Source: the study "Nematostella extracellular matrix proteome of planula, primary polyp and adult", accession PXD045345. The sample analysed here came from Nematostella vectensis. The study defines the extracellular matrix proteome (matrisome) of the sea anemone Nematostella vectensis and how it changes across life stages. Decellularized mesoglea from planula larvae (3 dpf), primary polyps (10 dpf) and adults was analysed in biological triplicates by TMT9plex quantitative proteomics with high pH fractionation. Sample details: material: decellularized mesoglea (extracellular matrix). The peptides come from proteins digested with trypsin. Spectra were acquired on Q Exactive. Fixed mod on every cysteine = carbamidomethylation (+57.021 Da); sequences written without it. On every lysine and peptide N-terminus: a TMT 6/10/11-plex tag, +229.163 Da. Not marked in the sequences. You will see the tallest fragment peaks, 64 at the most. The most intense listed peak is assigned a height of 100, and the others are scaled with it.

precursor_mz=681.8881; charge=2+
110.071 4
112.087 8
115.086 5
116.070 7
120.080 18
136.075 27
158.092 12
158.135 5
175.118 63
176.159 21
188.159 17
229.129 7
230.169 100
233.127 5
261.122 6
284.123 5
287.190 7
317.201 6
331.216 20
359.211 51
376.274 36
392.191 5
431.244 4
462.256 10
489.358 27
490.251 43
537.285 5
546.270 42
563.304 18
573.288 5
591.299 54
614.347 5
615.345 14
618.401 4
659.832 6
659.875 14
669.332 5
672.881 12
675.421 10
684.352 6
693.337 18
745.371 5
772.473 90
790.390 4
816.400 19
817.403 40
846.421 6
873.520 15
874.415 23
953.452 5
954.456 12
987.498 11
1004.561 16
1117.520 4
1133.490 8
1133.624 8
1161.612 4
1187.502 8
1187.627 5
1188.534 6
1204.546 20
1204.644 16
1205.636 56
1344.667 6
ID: EMTPGELK
Confidence: very high
Chemical formula: C54[13C]8H105N11[15N]2O18S
Theoretical neutral mass: 1361.7630 Da
Mass error: -1.0 ppm
Explained intensity: 50%
Bond coverage: 7 of 7
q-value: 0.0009
Protein match: Phosphorylase b kinase regulatory subunit (NEMVEDRAFT_v1g191111, A7SLK1)
Residues: 1087-1094
Measured neutral mass: 1361.762 Da
Peaks accounted for:
230.169,cleaved tag
284.123,internal-PGE
331.216,a1+
359.211,b1+
376.274,y1+
462.256,a2+
489.358,y2+
490.251,b2+
563.304,a3+
573.288,b3-H2O+
591.299,b3+
618.401,y3+
672.881,precursor-H2O++
675.421,y4+
745.371,b5+
772.473,y5+
846.421,a6+
873.520,y6+
874.415,b6+
987.498,b7+
1004.561,y7+